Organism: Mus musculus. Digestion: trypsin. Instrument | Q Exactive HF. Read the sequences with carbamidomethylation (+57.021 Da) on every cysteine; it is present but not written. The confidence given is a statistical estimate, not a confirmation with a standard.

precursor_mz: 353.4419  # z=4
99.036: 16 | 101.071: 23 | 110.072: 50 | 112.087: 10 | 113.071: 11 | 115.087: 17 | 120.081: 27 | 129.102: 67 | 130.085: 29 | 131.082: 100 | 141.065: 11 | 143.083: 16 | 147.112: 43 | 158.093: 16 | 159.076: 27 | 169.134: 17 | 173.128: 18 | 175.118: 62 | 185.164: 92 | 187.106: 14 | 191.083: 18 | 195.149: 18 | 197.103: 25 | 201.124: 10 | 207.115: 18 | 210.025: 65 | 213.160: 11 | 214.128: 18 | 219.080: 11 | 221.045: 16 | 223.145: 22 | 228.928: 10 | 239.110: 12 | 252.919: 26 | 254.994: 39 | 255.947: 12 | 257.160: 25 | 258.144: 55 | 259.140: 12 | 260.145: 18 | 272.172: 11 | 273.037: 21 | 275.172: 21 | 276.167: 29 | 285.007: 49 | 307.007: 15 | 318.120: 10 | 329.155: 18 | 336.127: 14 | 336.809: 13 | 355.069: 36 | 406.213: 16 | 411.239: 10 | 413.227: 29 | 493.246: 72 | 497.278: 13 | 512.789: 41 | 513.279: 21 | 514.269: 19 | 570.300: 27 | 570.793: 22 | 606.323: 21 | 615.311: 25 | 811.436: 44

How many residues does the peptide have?
The peptide is 13 residues long.

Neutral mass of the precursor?
(m/z − 1.00728) × 4 = 1409.738 Da.

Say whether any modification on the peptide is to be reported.
Nope.

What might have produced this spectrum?
LSADGRPVTTHTR
Confidence in the match: confident, 99%

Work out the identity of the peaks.
immonium H = 110.072, immonium R-NH3 = 112.087, y1-NH3 = 158.093, a2 = 173.128, y1 = 175.118, b2 = 201.124, y3++ = 207.115, y2-NH3 = 259.140, y2 = 276.167, internal-DGR = 329.155, y3 = 413.227, y9++ = 512.789, y4 = 514.269, y10++ = 570.300, y5 = 615.311, y7 = 811.436

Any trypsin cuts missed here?
Zero.

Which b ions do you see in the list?
b2.

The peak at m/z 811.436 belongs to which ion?
m/z: 811.436 | Ion: y7 | Description: the last 7 residues (PVTTHTR), charge 1+

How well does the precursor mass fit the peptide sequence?
The calculated m/z equals 353.4417; accordingly, the error equals +0.7 ppm.